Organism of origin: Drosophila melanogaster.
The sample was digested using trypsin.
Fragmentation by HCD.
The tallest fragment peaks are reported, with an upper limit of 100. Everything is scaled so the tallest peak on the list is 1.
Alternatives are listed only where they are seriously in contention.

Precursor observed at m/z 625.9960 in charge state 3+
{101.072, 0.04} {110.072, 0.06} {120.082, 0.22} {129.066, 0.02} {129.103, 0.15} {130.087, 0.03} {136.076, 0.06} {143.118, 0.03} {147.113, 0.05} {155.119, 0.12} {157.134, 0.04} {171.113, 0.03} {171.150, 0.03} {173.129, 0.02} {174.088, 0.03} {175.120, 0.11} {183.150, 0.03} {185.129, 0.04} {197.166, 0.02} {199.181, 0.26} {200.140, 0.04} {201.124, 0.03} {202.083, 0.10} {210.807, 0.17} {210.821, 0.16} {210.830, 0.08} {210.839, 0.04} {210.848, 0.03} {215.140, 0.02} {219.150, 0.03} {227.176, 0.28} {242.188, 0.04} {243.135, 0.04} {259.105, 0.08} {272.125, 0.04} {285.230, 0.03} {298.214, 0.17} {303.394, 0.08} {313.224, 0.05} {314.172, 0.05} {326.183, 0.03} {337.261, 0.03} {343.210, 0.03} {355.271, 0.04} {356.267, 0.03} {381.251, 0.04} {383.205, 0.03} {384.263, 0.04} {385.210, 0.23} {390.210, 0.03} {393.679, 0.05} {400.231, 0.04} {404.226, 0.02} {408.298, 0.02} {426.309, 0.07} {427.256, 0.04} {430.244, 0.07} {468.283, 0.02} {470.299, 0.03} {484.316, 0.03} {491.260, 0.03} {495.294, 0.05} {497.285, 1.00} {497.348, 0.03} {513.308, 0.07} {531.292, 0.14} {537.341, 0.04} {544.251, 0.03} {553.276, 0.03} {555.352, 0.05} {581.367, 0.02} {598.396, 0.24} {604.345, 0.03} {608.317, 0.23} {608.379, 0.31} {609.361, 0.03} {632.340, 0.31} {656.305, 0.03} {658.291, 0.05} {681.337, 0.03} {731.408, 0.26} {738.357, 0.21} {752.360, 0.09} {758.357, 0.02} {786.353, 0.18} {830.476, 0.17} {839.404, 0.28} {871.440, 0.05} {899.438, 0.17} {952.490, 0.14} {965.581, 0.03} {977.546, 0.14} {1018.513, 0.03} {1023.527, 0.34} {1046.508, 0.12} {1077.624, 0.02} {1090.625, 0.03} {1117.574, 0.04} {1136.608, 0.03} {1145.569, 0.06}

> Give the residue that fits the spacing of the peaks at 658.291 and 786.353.
The spacing of 128.062 matches glutamine (Q), whose residue mass is 128.059.

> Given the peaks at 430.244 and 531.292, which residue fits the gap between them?
The spacing comes out at 101.048. That corresponds to threonine (T), residue mass 101.048.

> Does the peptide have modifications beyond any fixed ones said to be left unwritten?
No, nothing to report.

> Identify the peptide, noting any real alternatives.
SRANDNQLFVVTTSPAR
Conf.: 99%

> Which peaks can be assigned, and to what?
y6 632.340
y7 731.408
immonium F 120.082
b7 786.353
y8 830.476
b8 899.438
y9 977.546
y5 531.292
b9 1046.508
y1 175.120
y4 430.244
b10 1145.569
a8 871.440
b6 658.291
b7++ 393.679
immonium Q 101.072
a10 1117.574
a9 1018.513
y3-NH3 326.183
y10 1090.625
y3 343.210
b5 544.251
a7 758.357

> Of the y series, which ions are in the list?
y1, y3, y4, y5, y6, y7, y8, y9 and y10.

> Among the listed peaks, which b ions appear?
b5, b6, b7, b8, b9 and b10.

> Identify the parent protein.
omega-amidase (Dmel\CG8132, Q9VHE4), residues 201 to 217.

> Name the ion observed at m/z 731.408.
The peak at m/z 731.408 is the ion y7, which here means the last 7 residues (VTTSPAR), charge 1+.